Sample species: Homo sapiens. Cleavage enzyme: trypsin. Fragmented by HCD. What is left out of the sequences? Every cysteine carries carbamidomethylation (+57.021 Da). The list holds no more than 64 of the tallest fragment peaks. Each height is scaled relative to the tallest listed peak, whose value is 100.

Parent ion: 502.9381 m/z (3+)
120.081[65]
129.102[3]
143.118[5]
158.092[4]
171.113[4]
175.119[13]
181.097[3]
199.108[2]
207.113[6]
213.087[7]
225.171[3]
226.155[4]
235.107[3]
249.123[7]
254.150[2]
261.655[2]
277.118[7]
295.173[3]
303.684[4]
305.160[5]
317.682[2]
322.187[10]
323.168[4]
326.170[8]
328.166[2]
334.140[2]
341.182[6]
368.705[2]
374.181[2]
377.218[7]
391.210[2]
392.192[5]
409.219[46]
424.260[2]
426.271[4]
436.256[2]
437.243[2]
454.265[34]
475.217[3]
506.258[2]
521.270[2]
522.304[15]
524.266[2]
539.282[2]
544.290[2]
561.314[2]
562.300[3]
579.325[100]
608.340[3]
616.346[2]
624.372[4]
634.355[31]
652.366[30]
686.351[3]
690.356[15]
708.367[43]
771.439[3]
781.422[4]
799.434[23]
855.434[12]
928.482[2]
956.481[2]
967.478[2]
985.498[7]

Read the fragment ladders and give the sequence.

The neutral mass calculated from the precursor m/z 502.9381 and charge 3+ is 1505.792 Da.

From the C-terminus, the y series, with water plus one proton (19.018) as its origin:
y1 175.119: +156.101 = R
y2 322.187: +147.068 = F
y3 409.219: +87.032 = S
y4 522.304: +113.085 = L/I
y5 579.325: +57.021 = G
y6 708.367: +129.042 = E
y7 855.434: +147.067 = F
y8 956.481: +101.047 = T
From: last y ion; to: whole peptide (MH+); difference: 550.32 = a stretch that the mass alone does not identify

Reading from the N-terminal end, the b series starts at a proton (1.007):
b2 226.155: +225.148 = maybe K + P; order not shown
b3 341.182: +115.027 = D
b4 454.265: +113.083 = L/I
b6 652.366: +198.101 = maybe P + T; order not shown
b7 799.434: +147.068 = F
b8 928.482: +129.048 = E
b9 985.498: +57.016 = G

Joining the ladders at b 454.265 and y 956.481: 97.06 = P

These steps get as far as [gap 225.148]DLPTFEGLSFR, leaving the gaps open. L = Leu or Ile.

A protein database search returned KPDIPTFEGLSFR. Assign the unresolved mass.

- KP: calculated 225.148, observed 225.148
Calculated mass 1505.788 Da; observed 1505.792 Da.

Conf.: 0.99
Ion assignments:
immonium F 120.081
internal-GL-CO 143.118
y(1)-NH3+ 158.092
internal-GL 171.113
y(1)+ 175.119
internal-PT-H2O 181.097
internal-PT 199.108
internal-SF-CO 207.113
internal-PD 213.087
b(2)+ 226.155
internal-SF 235.107
internal-TF 249.123
y(4)++ 261.655
internal-FE 277.118
y(2)-NH3+ 305.160
b(6)-H2O++ 317.682
y(2)+ 322.187
b(3)-H2O+ 323.168
internal-PDI 326.170
internal-FEG 334.140
b(3)+ 341.182
y(3)-H2O+ 391.210
y(3)-NH3+ 392.192
y(3)+ 409.219
a(4)+ 426.271
b(4)-H2O+ 436.256
b(4)-NH3+ 437.243
b(4)+ 454.265
internal-PTFE 475.217
y(4)+ 522.304
y(5)-H2O+ 561.314
y(5)-NH3+ 562.300
y(5)+ 579.325
a(6)+ 624.372
b(6)-H2O+ 634.355
b(6)+ 652.366
y(6)-H2O+ 690.356
y(6)+ 708.367
a(7)+ 771.439
b(7)-H2O+ 781.422
b(7)+ 799.434
y(7)+ 855.434
b(8)+ 928.482
y(8)+ 956.481
b(9)+ 985.498